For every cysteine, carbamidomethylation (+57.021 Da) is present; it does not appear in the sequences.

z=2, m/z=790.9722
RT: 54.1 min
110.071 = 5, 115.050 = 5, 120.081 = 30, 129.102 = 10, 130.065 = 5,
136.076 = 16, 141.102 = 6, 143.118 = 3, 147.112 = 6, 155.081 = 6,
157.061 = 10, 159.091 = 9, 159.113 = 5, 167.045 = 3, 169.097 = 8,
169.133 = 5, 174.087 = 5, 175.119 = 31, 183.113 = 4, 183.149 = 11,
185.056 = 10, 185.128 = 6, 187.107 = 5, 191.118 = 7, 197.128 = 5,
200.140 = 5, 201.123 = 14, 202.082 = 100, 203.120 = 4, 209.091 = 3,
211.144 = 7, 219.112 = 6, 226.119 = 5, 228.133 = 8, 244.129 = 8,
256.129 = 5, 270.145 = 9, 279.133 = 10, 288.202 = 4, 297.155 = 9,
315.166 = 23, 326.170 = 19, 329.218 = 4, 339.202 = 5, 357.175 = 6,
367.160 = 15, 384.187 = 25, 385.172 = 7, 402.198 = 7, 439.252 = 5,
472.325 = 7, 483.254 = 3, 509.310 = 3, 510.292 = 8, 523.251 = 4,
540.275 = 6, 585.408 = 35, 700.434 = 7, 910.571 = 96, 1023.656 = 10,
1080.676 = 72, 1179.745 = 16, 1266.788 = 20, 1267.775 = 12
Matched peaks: 202.082 (b2), 910.571 (y8), 1080.676 (y10), 585.408 (y5), 175.119 (y1), 384.187 (b4-18), 315.166 (b3), 1266.788 (y12), 326.170 (internal-PID), 1179.745 (y11), 201.123 (internal-LS), 183.149 (internal-LP-28), 185.056 (b2-17), 1023.656 (y9), 297.155 (b3-18), 510.292 (internal-PIDIA), 228.133 (internal-NL), 244.129 (internal-SVG), 169.097 (internal-SV-18), 385.172 (b4-17), 472.325 (y4), 700.434 (y6), 211.144 (internal-LP), 402.198 (b4), 540.275 (b6-18), 185.128 (internal-IA), 174.087 (a2), 439.252 (internal-LPID), 226.119 (internal-SVG-18), 159.113 (internal-SV-28), 187.107 (internal-SV), 200.140 (internal-NL-28), 288.202 (y2), 183.113 (internal-LS-18), 483.254 (b5-18)
Assignment: SNLSVGLPIDIALLR
Match probability: 99%
Modified residues: none; Formula: C71H125N19O21; Precursor error: +0.1 ppm; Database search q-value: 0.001; Measured neutral mass: 1579.930 Da; Stretches of unproven order: S1-N2, P8-I9, A12-L13

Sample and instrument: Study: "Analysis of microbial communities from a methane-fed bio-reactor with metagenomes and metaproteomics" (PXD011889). Recorded for this sample: organism: bioreactor microbial community (Methylocystis, Pseudoxanthomonas, Meiothermus); treatment: methane with selenate as electron acceptor. Proteins were proteolysed with trypsin. Which instrument and fragmentation? Q Exactive Plus and HCD.